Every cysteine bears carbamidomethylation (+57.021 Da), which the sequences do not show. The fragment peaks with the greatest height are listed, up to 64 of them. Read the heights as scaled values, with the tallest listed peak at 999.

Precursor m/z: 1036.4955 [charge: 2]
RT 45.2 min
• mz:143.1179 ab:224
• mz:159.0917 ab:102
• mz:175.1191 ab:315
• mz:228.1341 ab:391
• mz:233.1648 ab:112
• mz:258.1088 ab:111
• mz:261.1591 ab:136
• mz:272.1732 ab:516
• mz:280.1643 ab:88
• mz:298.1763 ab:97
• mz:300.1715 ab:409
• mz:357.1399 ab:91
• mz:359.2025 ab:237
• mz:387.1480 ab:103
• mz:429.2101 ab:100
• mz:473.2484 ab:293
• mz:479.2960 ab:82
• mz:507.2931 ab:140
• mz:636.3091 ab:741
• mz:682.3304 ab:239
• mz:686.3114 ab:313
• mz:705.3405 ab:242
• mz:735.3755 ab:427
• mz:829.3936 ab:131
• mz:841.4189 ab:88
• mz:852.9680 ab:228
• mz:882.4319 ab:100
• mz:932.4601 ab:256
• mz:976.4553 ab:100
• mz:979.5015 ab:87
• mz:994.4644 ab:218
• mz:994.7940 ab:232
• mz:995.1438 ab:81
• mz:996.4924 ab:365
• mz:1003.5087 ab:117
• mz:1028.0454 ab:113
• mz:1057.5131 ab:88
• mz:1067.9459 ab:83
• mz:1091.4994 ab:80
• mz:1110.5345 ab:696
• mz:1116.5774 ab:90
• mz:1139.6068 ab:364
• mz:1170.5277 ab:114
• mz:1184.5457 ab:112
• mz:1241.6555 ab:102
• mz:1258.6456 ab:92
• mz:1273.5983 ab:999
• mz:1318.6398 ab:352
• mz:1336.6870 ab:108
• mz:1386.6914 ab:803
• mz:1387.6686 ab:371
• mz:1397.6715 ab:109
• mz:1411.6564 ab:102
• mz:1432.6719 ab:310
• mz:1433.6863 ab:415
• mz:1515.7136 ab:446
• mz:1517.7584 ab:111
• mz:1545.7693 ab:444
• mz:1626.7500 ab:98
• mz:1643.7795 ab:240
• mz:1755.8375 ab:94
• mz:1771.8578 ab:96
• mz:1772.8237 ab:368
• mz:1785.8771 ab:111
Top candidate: LWEQELYNNFVYNSPR [0.99]
Modified residues: none
Elemental formula: C96H134N24O28
Measured neutral mass: 2070.976 Da
Order not shown by the fragments: L1-W2
Assigned peaks:
1273.60  y10
1386.69  y11
636.31  y5
1110.53  y9
272.17  y2
1515.71  y12
735.38  y6
300.17  b2
1772.82  y14
996.49  y8
175.12  y1
686.31  b5
473.25  y4
1643.78  y13
359.20  y3
258.11  int. EQ
387.15  int. EQE
159.09  immonium W
429.21  b3
882.43  y7
1626.75  y13-NH3

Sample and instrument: The sample comes from Homo sapiens. The sample: run type: fraction series; strain: MHCC97H; material: cells; health: hepatocellular carcinoma; method: Q Exactive, data-dependent LC-MS/MS; fraction: fraction 13. Frag. method: HCD.